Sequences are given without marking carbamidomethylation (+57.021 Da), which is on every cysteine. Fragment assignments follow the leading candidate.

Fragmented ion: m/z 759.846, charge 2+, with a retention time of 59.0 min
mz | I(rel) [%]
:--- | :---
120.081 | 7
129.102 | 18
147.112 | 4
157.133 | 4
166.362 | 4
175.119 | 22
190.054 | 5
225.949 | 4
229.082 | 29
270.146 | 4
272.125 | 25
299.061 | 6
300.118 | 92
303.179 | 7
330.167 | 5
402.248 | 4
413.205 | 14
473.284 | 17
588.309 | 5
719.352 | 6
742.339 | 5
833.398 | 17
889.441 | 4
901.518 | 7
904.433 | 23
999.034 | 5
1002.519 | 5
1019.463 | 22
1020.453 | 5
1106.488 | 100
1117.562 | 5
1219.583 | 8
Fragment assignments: [(175.119, "y1 +R"), (303.179, "y2 +Q"), (402.248, "y3 +V"), (473.284, "y4 +A"), (588.309, "y5 +D"), (719.352, "y6 +M"), (833.398, "y7 +N"), (904.433, "y8 +A"), (1019.463, "y9 +D"), (1106.488, "y10 +S"), (1219.583, "y11 +I"), (229.082, "b2 +(ac)-AD"), (300.118, "b3 +A"), (413.205, "b4 +I"), (272.125, "a3")]
Leading candidate: (ac)-ADAISDANMDAVQR (99%)
PTMs: acetylation on the N-terminus
Calculated monoisotopic mass: 1517.6780 Da
Matched intensity: 80%
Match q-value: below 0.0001
Order not shown by the fragments: A1-D2

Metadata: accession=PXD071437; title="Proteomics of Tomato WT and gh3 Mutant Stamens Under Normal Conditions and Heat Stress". Biological source: Solanum lycopersicum. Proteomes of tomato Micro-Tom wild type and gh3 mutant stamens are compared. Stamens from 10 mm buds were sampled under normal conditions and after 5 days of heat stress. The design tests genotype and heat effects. The protease used was trypsin. The peptides were measured on Q Exactive.